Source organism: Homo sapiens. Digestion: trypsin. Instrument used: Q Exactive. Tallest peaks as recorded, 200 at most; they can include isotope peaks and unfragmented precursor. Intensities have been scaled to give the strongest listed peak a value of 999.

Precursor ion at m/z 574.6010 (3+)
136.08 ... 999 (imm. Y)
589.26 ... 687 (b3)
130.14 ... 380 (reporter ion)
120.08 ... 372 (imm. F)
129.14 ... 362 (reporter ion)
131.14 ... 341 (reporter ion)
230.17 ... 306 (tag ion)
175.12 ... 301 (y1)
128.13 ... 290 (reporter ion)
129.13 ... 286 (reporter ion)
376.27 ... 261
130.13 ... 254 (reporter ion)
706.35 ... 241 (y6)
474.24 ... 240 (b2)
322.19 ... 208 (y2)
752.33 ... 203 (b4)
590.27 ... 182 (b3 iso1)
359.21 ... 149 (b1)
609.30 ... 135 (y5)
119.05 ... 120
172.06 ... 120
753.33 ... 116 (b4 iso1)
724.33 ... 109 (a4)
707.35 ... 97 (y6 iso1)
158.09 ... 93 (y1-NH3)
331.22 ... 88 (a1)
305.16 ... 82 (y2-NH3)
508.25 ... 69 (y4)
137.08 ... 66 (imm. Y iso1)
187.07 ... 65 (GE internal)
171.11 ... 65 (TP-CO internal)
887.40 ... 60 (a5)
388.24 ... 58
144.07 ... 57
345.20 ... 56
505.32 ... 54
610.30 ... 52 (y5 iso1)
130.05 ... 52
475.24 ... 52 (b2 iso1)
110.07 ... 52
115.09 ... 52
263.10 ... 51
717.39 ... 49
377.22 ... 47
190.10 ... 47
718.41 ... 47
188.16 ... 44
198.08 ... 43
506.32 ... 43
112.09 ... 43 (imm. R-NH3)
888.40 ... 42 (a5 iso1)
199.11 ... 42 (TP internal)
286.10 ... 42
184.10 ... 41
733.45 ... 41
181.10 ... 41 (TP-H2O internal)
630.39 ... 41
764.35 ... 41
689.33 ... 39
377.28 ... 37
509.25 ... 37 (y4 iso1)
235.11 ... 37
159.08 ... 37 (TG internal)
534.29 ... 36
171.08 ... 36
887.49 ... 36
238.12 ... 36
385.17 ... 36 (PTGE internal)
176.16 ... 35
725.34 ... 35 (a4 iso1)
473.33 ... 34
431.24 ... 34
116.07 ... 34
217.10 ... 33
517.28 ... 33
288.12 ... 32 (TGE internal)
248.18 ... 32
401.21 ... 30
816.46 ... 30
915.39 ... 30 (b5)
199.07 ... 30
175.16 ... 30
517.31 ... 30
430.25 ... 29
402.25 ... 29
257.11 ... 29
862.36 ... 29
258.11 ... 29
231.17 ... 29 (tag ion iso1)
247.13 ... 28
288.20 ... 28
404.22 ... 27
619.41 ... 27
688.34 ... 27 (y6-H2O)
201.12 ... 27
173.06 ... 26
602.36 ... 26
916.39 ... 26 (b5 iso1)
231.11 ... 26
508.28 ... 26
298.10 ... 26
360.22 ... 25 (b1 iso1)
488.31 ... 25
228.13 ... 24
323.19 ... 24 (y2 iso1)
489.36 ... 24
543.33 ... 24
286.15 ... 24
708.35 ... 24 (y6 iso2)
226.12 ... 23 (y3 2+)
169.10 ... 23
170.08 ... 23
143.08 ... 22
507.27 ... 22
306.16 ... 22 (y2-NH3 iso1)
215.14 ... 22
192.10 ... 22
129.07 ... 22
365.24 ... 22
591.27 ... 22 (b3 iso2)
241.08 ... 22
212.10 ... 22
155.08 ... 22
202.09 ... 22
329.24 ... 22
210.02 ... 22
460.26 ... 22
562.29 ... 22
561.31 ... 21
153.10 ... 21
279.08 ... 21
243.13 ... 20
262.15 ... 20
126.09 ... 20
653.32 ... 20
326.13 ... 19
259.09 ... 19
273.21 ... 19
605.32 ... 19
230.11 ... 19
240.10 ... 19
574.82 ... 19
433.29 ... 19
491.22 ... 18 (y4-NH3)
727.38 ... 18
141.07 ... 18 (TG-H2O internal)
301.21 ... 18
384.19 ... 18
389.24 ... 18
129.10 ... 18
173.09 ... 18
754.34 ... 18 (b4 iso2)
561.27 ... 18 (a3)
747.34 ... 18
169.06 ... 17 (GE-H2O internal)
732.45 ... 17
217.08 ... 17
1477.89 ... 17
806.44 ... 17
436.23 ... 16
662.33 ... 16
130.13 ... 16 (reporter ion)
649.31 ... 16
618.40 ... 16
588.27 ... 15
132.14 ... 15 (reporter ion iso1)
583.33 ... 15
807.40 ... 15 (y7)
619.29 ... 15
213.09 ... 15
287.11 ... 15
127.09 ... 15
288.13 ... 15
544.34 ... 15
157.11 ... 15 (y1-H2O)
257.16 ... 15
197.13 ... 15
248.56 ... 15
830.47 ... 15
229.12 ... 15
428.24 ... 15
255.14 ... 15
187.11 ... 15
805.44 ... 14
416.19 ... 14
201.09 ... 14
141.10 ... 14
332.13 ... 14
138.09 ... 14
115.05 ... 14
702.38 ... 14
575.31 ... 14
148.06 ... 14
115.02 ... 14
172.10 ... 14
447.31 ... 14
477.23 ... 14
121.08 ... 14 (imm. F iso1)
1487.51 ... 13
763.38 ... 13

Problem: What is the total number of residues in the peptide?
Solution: Residue count: 12.

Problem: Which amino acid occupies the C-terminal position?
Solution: R, that is, arginine.

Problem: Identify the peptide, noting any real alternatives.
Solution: (tmt)-EN(deam)DYYTPTGEFR
ID confidence: 0.99

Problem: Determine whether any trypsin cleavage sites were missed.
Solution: None present.

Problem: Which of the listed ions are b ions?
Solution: b1, b2, b3, b4 and b5.

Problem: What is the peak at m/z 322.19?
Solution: It is y2 at m/z 322.19: the last 2 residues (FR), charge 1+.